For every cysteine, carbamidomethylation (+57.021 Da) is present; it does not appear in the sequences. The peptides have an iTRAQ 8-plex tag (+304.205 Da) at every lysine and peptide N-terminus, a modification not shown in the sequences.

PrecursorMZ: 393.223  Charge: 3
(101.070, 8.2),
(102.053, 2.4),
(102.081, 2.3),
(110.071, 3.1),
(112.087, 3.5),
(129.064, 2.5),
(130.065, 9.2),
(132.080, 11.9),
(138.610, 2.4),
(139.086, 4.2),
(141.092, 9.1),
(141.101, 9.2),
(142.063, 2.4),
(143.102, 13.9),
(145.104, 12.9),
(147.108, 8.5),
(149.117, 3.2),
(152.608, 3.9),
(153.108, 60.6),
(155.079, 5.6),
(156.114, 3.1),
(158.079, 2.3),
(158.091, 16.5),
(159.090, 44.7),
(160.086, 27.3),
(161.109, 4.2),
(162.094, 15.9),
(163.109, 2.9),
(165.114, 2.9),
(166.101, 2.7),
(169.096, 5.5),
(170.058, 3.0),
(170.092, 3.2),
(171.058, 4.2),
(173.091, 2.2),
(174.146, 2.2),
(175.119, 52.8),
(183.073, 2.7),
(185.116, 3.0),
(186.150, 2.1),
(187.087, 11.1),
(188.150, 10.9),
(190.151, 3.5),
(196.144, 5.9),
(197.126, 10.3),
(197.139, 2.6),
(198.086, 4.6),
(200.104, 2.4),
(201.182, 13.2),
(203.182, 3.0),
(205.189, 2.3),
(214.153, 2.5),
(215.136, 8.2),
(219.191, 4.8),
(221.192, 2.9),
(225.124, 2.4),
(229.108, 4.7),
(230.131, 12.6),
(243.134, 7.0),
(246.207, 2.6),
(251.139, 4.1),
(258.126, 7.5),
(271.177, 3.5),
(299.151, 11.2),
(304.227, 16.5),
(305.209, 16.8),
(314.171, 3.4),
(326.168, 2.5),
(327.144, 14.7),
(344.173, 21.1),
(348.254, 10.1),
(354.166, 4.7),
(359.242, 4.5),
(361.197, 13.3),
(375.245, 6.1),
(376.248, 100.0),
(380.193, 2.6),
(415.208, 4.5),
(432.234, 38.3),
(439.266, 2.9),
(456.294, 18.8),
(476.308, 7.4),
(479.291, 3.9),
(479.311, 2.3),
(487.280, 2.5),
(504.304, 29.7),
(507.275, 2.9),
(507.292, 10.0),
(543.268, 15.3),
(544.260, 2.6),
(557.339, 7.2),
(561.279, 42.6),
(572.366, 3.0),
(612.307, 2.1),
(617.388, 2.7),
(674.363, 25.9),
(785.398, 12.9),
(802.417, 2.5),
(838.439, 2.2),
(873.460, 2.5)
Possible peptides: {"AQLEAWR": "secure"}
Mods: only the fixed ones; Calculated monoisotopic mass: 1176.6558 Da; Bonds covered: 6 of 6; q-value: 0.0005; From protein: TRIO and F-actin-binding protein (Triobp, Q99KW3); Protein's organism: Mus musculus; Precursor neutral mass: 1176.647 Da; Order taken from the database: none
Assigned peaks: y1 = 175.119; y2 = 361.197; y3 = 432.234; y4 = 561.279; y5 = 674.363; y6 = 802.417; b1 = 376.248; b2 = 504.304; b3 = 617.388; y1-17 = 158.091; y2-17 = 344.173; y3-17 = 415.208; y4-18 = 543.268; y4-17 = 544.260; y6-17 = 785.398; b2-17 = 487.280; a1 = 348.254; a2 = 476.308; internal LE-28 = 215.136; internal LE-18 = 225.124; internal LE = 243.134; internal LEA = 314.171; Imm-Q = 101.070; Imm-R-17 = 112.087; Imm-W = 159.090; tag ion = 305.209

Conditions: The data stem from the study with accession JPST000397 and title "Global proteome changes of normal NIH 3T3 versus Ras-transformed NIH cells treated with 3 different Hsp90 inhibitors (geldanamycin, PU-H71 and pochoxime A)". The sample was obtained from Mus musculus. The proteins underwent trypsin digestion. Analysis was carried out on TripleTOF 5600.